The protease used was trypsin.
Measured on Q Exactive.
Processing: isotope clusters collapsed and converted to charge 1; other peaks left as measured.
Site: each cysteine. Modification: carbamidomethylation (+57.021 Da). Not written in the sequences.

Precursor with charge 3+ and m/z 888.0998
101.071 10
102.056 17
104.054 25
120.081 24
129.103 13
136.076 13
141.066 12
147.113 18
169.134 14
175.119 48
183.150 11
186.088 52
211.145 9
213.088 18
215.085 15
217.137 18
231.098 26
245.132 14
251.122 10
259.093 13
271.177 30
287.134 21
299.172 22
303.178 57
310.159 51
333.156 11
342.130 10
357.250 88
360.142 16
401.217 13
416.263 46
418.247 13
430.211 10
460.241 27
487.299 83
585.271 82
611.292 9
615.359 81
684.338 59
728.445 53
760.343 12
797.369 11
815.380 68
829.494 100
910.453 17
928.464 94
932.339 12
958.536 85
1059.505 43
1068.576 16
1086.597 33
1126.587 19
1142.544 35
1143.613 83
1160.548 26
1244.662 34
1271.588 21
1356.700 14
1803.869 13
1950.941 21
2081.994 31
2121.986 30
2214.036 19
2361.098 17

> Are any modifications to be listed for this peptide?
Yes. The peptide carries the following: biotinylation on K3.

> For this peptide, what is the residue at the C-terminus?
Arginine (R)

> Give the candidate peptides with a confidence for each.
1. TEK[+226.0776]VMIMTEETGQETLQALQR, 90%

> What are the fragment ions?
101.071	imm. Q
102.056	imm. E
104.054	imm. M
175.119	y1
186.088	internal GQ
213.088	b2-H2O
217.137	internal MI-CO
231.098	b2
245.132	internal MI
259.093	internal EE
287.134	internal TGQ
303.178	y2
342.130	internal TEE-H2O
360.142	internal TEE
416.263	y3
487.299	y4
585.271	b3
615.359	y5
684.338	b4
728.445	y6
760.343	b11²⁺
797.369	b5-H2O
815.380	b5
829.494	y7
910.453	b6-H2O
928.464	b6
958.536	y8
1059.505	b7
1068.576	y9-H2O
1086.597	y9
1126.587	y10-NH3
1142.544	b8-H2O
1143.613	y10
1160.548	b8
1244.662	y11
1271.588	b9-H2O

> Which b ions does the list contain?
b2, b3, b4, b5, b6, b7, b8 and b11.

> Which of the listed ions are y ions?
y1, y2, y3, y4, y5, y6, y7, y8, y9, y10 and y11.